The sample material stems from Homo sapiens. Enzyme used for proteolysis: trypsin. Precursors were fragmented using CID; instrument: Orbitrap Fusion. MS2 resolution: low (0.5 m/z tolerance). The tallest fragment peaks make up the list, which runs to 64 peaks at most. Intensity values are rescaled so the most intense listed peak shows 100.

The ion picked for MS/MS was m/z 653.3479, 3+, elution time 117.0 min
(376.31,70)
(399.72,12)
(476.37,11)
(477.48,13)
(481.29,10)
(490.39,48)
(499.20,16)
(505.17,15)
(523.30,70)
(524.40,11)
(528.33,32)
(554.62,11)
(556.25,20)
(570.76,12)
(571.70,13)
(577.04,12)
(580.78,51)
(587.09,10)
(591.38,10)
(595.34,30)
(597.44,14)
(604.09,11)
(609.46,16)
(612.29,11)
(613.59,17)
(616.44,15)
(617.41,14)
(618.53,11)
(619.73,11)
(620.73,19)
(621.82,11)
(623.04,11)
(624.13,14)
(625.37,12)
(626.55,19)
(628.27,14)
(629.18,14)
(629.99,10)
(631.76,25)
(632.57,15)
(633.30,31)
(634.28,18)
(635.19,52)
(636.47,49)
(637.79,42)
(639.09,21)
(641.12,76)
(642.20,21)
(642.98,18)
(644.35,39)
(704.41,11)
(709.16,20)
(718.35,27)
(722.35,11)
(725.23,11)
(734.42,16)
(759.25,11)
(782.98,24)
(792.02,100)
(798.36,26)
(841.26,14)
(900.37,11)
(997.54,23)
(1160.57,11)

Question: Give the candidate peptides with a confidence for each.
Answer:
1. [+229.1629]-AMYPGTFYFQFK[+229.1629] 99%

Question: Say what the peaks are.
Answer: 792.02 b11²⁺ | 376.31 y1 | 523.30 y2 | 580.78 b8²⁺ | 490.39 b7-H2O²⁺ | 595.34 b3 | 718.35 b10²⁺ | 798.36 y4 | 997.54 b7 | 499.20 b7²⁺ | 399.72 y4²⁺ | 524.40 y2 iso1 | 1160.57 b8 | 481.29 y5²⁺

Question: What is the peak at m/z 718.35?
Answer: Ion b10²⁺ is the peak at m/z 718.35: the first 10 residues (AMYPGTFYFQ), charge 2+.

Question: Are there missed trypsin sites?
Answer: No, none.